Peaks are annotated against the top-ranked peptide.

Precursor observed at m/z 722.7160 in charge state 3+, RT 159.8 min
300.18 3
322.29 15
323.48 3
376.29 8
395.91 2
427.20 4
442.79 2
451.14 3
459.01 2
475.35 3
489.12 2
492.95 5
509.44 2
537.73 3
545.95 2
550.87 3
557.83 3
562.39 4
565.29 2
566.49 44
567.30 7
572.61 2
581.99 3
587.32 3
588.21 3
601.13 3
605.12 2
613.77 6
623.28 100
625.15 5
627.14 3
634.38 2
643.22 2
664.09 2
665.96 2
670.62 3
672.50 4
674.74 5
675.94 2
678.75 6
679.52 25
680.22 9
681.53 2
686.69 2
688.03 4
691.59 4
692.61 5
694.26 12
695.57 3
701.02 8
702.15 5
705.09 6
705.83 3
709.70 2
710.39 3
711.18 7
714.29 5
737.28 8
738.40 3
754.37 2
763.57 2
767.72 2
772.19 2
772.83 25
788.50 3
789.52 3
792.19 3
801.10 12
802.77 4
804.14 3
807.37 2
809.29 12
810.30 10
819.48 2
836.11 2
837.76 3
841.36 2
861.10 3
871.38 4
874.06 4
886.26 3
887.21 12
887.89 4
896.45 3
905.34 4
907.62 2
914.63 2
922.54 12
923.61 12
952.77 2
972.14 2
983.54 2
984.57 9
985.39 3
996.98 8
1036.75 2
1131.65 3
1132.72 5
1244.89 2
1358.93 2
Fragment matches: nothing assigned
Leading candidate: not identified
Precursor neutral mass: 2165.126 Da

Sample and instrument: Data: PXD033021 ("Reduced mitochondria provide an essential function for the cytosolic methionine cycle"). The specimen is from Paratrimastix pyriformis. The digesting enzyme was trypsin. Peptides were fragmented with CID and the spectra were recorded on Orbitrap Fusion. Fragment tolerance: 0.5 m/z.